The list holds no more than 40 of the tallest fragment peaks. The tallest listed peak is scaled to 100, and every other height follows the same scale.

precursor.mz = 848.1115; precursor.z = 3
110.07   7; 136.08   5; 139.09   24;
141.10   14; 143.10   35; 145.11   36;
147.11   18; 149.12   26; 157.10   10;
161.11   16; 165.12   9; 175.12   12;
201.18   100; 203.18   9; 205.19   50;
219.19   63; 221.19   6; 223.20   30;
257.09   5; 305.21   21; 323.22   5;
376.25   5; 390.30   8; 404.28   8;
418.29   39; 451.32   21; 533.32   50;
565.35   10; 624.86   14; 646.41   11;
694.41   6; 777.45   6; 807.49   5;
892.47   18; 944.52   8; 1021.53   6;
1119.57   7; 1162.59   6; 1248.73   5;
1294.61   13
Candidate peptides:
1. (itraq8)-LDLMDEGTDARDVLENK(itraq8) (confident, 99%)
Modifications: an iTRAQ 8-plex tag on the N-terminus and an iTRAQ 8-plex tag on K17; Chemical formula: C93[13C]14H180N28[15N]2O38S; Precursor error: -3.1 ppm; Intensity explained: 31%; Cleavages seen: 11 of 16; Measured neutral mass: 2541.313 Da
Marked peaks:
- whole tag, 305.21
- a1, 390.30
- b1, 418.29
- y1, 451.32
- b2, 533.32
- y2, 565.35
- y8++, 624.86
- b3, 646.41
- y3, 694.41
- b4, 777.45
- y4, 807.49
- b5, 892.47
- b6, 1021.53
- y8, 1248.73
- b9, 1294.61

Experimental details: The biological source of the sample is Acanthochromis polyacanthus. Sample details: material: whole brain; time: juvenile, 5 weeks old; extract: protein, tryptic peptides, SCX fractionated; mixed channels: control and elevated CO2 (short-term, long-term, inter-generational) for sensitive and tolerant parental phenotypes. Digestion: trypsin. Note that the instrument was Q Exactive HF.